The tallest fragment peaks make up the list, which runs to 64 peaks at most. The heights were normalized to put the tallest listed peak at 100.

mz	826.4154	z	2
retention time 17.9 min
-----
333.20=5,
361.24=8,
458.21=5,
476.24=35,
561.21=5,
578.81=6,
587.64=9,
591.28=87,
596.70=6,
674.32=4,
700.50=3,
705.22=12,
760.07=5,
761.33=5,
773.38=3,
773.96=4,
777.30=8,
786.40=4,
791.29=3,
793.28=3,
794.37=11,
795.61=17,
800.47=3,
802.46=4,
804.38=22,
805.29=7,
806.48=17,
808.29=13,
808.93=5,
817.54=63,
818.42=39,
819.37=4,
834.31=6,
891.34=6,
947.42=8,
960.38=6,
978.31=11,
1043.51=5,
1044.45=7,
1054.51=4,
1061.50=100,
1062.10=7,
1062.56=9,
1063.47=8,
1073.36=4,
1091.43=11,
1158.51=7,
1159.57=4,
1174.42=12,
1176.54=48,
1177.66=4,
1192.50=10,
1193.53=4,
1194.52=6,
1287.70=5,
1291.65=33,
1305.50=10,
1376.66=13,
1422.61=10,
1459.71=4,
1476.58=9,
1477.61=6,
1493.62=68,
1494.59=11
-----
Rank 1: [+229.1629]-MDDNEGSLTLATR
Confidence: confident, 99%
Intensity explained: 68%
Taxon: Escherichia coli
Annotation: 561.21 [y5], 674.32 [y6], 761.33 [y7], 818.42 [y8], 947.42 [y9], 1061.50 [y10], 1176.54 [y11], 1291.65 [y12], 361.24 [b1], 476.24 [b2], 591.28 [b3], 705.22 [b4], 834.31 [b5], 891.34 [b6], 978.31 [b7], 1091.43 [b8], 1192.50 [b9], 1305.50 [b10], 1376.66 [b11], 1477.61 [b12], 800.47 [y8-18], 1043.51 [y10-18], 1044.45 [y10-17], 1158.51 [y11-18], 458.21 [b2-18], 960.38 [b7-18], 1073.36 [b8-18], 1174.42 [b9-18], 1287.70 [b10-18], 1459.71 [b12-18], 333.20 [a1], 817.54 [parent-18^2+], 819.37 [y8 iso1], 1177.66 [y11 iso1], 1193.53 [b9 iso1]

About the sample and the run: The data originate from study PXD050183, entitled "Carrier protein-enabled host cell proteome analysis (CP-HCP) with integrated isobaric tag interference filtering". Species sampled: Escherichia coli. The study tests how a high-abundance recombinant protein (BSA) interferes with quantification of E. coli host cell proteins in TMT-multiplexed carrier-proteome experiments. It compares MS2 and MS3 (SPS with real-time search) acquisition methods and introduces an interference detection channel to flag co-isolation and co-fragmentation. Sample conditions: strain: DH5-alpha; material: cell lysate digest; medium: LB broth. The peptides come from proteins digested with trypsin. Run on Orbitrap Fusion, fragmented with CID. Fragment tolerance: 0.5 m/z.